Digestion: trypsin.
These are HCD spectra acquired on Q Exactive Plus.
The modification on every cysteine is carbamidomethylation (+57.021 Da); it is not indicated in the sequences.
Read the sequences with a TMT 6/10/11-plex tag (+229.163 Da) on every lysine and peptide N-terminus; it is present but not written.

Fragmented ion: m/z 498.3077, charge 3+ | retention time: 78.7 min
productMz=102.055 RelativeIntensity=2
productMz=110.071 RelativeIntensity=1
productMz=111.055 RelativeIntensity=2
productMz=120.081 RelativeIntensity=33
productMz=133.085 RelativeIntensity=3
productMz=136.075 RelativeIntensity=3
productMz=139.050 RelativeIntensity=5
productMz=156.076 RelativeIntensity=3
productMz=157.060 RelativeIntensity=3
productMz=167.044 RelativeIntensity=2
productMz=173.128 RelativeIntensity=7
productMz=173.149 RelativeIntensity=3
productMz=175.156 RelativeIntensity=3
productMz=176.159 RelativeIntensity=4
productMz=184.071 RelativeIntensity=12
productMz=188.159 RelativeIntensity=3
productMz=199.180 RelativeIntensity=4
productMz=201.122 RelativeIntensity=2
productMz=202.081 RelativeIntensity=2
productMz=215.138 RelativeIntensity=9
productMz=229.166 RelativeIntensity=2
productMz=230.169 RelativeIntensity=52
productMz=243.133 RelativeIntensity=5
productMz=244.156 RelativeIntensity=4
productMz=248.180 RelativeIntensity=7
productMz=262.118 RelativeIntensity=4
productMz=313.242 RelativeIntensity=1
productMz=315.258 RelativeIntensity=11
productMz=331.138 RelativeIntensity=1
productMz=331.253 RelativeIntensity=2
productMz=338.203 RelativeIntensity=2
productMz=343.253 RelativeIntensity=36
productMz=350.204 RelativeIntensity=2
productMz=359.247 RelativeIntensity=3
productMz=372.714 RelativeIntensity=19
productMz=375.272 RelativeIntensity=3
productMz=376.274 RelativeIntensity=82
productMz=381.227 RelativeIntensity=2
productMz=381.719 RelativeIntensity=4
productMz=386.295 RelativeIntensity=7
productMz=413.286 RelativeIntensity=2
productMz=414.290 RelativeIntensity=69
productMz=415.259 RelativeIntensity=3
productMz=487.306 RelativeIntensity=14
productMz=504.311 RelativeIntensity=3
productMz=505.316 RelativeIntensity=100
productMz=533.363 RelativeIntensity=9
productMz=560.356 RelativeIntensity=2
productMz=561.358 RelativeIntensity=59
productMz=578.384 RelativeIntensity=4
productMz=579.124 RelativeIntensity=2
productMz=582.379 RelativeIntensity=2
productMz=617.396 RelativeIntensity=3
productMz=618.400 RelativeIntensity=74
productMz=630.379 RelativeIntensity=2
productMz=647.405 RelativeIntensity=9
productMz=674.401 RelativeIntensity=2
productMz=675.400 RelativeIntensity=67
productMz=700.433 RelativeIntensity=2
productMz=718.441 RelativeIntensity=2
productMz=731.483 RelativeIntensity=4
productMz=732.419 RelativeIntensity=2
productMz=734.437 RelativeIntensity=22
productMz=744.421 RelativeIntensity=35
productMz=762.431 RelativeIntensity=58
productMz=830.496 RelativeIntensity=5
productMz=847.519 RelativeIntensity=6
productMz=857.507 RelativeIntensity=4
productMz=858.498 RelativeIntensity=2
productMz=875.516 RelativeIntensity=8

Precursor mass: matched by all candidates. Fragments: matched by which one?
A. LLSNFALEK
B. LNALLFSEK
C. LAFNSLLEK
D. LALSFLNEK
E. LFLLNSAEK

LAFNSLLEK, candidate C.

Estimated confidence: 99%
Ions assigned: 102.055 is imm(E); 120.081 is imm(F); 173.128 is internal SL-CO; 184.071 is internal NS-H2O; 201.122 is internal SL; 202.081 is internal NS; 215.138 is internal LE-CO; 230.169 is tag ion; 243.133 is internal LE; 244.156 is y2-H2O 2+; 262.118 is internal FN; 315.258 is a1; 343.253 is b1; 359.247 is y1-NH3; 376.274 is y1; 386.295 is a2; 414.290 is b2; 487.306 is y2-H2O; 505.316 is y2; 533.363 is a3; 561.358 is b3; 618.400 is y3; 647.405 is a4; 675.400 is b4; 731.483 is y4; 734.437 is a5; 744.421 is b5-H2O; 762.431 is b5; 847.519 is a6; 857.507 is b6-H2O; 875.516 is b6